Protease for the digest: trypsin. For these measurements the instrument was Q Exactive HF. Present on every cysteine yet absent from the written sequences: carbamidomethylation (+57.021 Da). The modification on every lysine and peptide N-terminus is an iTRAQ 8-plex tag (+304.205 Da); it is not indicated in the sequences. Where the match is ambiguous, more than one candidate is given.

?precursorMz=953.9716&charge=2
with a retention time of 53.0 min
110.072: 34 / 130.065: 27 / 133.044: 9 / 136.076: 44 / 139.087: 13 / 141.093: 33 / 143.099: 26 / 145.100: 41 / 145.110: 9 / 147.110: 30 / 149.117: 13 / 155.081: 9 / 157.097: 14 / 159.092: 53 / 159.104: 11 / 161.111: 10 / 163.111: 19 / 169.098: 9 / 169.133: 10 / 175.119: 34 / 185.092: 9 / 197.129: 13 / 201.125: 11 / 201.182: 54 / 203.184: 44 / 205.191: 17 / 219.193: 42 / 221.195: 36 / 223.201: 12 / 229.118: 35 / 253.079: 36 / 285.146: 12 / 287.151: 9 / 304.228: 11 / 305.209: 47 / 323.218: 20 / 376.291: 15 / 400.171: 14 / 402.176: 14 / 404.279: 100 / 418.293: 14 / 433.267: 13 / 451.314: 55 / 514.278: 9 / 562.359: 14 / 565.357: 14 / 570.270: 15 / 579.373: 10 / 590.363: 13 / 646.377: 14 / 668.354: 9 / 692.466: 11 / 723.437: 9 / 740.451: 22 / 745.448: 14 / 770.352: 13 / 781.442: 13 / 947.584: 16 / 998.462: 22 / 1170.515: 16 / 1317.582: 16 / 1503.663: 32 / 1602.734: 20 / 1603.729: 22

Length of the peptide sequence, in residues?
It contains 13 residues.

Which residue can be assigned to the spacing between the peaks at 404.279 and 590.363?
gap=186.084; residue=tryptophan (W); residue mass=186.079

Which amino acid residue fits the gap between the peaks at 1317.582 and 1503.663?
With a residue mass of 186.079, tryptophan (W) matches the gap of 186.081.

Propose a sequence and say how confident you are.
VWFGDVEAETMYR (prob. 0.99)

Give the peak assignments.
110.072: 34 none / 130.065: 27 none / 133.044: 9 none / 136.076: 44 Imm-Y / 139.087: 13 none / 141.093: 33 none / 143.099: 26 none / 145.100: 41 none / 145.110: 9 none / 147.110: 30 none / 149.117: 13 none / 155.081: 9 none / 157.097: 14 none / 159.092: 53 Imm-W / 159.104: 11 none / 161.111: 10 none / 163.111: 19 none / 169.098: 9 none / 169.133: 10 none / 175.119: 34 y1 / 185.092: 9 none / 197.129: 13 none / 201.125: 11 none / 201.182: 54 none / 203.184: 44 none / 205.191: 17 none / 219.193: 42 none / 221.195: 36 none / 223.201: 12 none / 229.118: 35 none / 253.079: 36 none / 285.146: 12 none / 287.151: 9 none / 304.228: 11 none / 305.209: 47 none / 323.218: 20 none / 376.291: 15 a1 / 400.171: 14 none / 402.176: 14 none / 404.279: 100 b1 / 418.293: 14 none / 433.267: 13 none / 451.314: 55 none / 514.278: 9 none / 562.359: 14 none / 565.357: 14 none / 570.270: 15 y4 / 579.373: 10 none / 590.363: 13 b2 / 646.377: 14 none / 668.354: 9 none / 692.466: 11 none / 723.437: 9 none / 740.451: 22 none / 745.448: 14 none / 770.352: 13 y6 / 781.442: 13 none / 947.584: 16 none / 998.462: 22 y8 / 1170.515: 16 y10 / 1317.582: 16 y11 / 1503.663: 32 y12 / 1602.734: 20 none / 1603.729: 22 none

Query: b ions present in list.
b1 and b2.

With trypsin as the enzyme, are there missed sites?
Missed cleavages: none.

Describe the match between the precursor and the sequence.
Since the calculated m/z is 953.9692, the error works out to +2.5 ppm.